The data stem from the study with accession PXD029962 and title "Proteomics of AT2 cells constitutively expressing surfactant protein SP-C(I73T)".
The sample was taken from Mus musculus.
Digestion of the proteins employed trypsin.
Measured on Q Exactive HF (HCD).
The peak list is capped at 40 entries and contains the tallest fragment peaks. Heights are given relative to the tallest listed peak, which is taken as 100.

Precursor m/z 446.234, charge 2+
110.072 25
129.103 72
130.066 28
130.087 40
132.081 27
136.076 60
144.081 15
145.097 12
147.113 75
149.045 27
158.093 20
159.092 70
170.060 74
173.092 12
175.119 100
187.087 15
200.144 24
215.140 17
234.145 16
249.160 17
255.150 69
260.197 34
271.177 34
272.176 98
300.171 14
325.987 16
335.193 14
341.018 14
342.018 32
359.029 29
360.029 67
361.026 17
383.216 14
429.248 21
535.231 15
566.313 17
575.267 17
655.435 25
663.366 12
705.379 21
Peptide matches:
1) WLQETSK	0.99
Theoretical neutral mass: 890.4498 Da
Matched intensity: 33%
Backbone bonds with an ion: 5 of 6
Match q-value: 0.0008
Protein: Host cell factor 1 (Hcfc1, Q61191)
Position in protein: 2009-2015
Species: Mus musculus
Order not fixed by the main ion series: Q3-E4
What each peak is: 129.103 -> y1-H2O+ | 130.087 -> y1-NH3+ | 147.113 -> y1+ | 159.092 -> imm. W | 234.145 -> y2+ | 272.176 -> a2+ | 300.171 -> b2+ | 335.193 -> y3+ | 575.267 -> y5-NH3+ | 705.379 -> y6+